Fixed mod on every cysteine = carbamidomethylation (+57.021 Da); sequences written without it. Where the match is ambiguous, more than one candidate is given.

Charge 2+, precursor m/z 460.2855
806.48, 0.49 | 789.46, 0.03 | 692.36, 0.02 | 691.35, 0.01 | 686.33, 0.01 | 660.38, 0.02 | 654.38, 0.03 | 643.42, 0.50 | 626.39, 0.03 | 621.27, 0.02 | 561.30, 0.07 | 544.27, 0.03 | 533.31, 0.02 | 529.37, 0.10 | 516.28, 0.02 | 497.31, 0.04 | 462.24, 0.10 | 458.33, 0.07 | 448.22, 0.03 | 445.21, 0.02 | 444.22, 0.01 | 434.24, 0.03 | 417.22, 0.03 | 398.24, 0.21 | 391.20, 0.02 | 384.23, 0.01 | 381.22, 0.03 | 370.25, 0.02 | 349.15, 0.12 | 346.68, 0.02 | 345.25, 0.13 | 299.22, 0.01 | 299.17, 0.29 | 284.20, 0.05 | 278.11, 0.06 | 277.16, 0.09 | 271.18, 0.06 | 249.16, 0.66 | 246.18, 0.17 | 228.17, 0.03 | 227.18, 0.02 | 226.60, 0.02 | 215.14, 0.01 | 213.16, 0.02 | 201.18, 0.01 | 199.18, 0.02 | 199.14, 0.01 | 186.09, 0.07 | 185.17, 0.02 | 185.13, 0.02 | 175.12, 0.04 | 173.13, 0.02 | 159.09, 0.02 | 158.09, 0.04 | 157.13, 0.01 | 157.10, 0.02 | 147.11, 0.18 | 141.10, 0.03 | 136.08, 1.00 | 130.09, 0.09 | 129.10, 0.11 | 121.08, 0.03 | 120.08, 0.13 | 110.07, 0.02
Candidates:
#1 IYNALVVK | confident, 99%
PTMs: none
Theoretical neutral mass: 918.5539 Da
Backbone bonds with an ion: 7 of 7
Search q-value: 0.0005
Species: Arabidopsis thaliana
Neutral mass: 918.556 Da
Peptide ends: one end was not made by the enzyme
Order not fixed by the main ion series: none
Fragment assignments:
806.48, 0.49 = y(7)+ | 789.46, 0.03 = y(7)-NH3+ | 692.36, 0.02 = unassigned | 691.35, 0.01 = unassigned | 686.33, 0.01 = unassigned | 660.38, 0.02 = unassigned | 654.38, 0.03 = unassigned | 643.42, 0.50 = y(6)+ | 626.39, 0.03 = y(6)-NH3+ | 621.27, 0.02 = unassigned | 561.30, 0.07 = unassigned | 544.27, 0.03 = unassigned | 533.31, 0.02 = unassigned | 529.37, 0.10 = y(5)+ | 516.28, 0.02 = unassigned | 497.31, 0.04 = unassigned | 462.24, 0.10 = b(4)+ | 458.33, 0.07 = y(4)+ | 448.22, 0.03 = unassigned | 445.21, 0.02 = b(4)-NH3+ | 444.22, 0.01 = b(4)-H2O+ | 434.24, 0.03 = a(4)+ | 417.22, 0.03 = unassigned | 398.24, 0.21 = int. NALV | 391.20, 0.02 = b(3)+ | 384.23, 0.01 = unassigned | 381.22, 0.03 = unassigned | 370.25, 0.02 = unassigned | 349.15, 0.12 = int. YNA | 346.68, 0.02 = unassigned | 345.25, 0.13 = y(3)+ | 299.22, 0.01 = unassigned | 299.17, 0.29 = int. NAL | 284.20, 0.05 = int. ALV | 278.11, 0.06 = int. YN | 277.16, 0.09 = b(2)+ | 271.18, 0.06 = unassigned | 249.16, 0.66 = a(2)+ | 246.18, 0.17 = y(2)+ | 228.17, 0.03 = y(2)-H2O+ | 227.18, 0.02 = unassigned | 226.60, 0.02 = unassigned | 215.14, 0.01 = unassigned | 213.16, 0.02 = int. LV | 201.18, 0.01 = unassigned | 199.18, 0.02 = unassigned | 199.14, 0.01 = int. VV | 186.09, 0.07 = int. NA | 185.17, 0.02 = int. LV-CO | 185.13, 0.02 = int. AL | 175.12, 0.04 = unassigned | 173.13, 0.02 = unassigned | 159.09, 0.02 = unassigned | 158.09, 0.04 = int. NA-CO | 157.13, 0.01 = int. AL-CO | 157.10, 0.02 = unassigned | 147.11, 0.18 = y(1)+ | 141.10, 0.03 = unassigned | 136.08, 1.00 = imm Y | 130.09, 0.09 = y(1)-NH3+ | 129.10, 0.11 = y(1)-H2O+ | 121.08, 0.03 = unassigned | 120.08, 0.13 = unassigned | 110.07, 0.02 = unassigned

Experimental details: Species: Arabidopsis thaliana. The sample: strain: Col-0; genotype: wild type; treatment: 15N metabolic labelling. The peptides come from proteins digested with trypsin. Mass spectrometer Orbitrap Exploris 240, fragmentation HCD.